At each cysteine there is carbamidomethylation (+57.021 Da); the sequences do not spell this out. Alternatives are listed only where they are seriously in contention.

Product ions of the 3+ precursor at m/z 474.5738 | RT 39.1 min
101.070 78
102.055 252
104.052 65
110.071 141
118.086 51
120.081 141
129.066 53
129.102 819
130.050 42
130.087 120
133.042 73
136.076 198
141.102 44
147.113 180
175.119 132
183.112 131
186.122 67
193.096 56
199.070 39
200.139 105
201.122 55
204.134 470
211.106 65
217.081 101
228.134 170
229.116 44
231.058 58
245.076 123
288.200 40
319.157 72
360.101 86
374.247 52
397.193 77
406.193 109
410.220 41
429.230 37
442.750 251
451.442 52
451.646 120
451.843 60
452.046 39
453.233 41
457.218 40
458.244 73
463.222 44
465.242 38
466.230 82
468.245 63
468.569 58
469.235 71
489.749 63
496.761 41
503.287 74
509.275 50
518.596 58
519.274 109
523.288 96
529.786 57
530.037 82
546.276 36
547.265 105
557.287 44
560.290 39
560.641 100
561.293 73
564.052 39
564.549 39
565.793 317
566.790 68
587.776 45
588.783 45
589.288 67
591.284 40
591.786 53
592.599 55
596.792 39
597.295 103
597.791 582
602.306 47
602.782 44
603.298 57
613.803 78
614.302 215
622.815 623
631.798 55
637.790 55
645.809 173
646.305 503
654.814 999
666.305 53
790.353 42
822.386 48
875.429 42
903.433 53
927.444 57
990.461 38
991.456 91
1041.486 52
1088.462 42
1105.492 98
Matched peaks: 147.11 -> y1, 204.13 -> y2, 319.16 -> y3, 406.19 -> y4, 519.27 -> y5, 666.31 -> y6, 489.75 -> y9^2, 547.27 -> y10^2, 597.79 -> y11^2, 654.81 -> y12^2, 228.13 -> b2, 903.43 -> b8, 129.10 -> y1-H2O, 130.09 -> y1-NH3, 186.12 -> y2-H2O, 565.79 -> y11-CH4SO^2, 588.78 -> y11-H2O^2, 589.29 -> y11-NH3^2, 622.82 -> y12-CH4SO^2, 645.81 -> y12-H2O^2, 646.31 -> y12-NH3^2, 211.11 -> b2-NH3, 200.14 -> a2, 468.57 -> precursor-H2O^3, 104.05 -> Imm-M
Ranking: {"INTDRGVM[+15.9949]LSDGK": "very high"}
Mods: oxidation on M8
Formula: C57H100N18O22S
Calculated mass: 1420.6980 Da
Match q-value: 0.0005
Precursor neutral mass: 1420.700 Da
Residues the ladder does not order: R5-V7

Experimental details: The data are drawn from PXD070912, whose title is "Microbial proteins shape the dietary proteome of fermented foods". Experimental condition: material: tempeh; extract: SDS lysate, S-Trap tryptic peptides. Digest: trypsin. Recorded with HCD fragmentation (instrument: Orbitrap Exploris 480).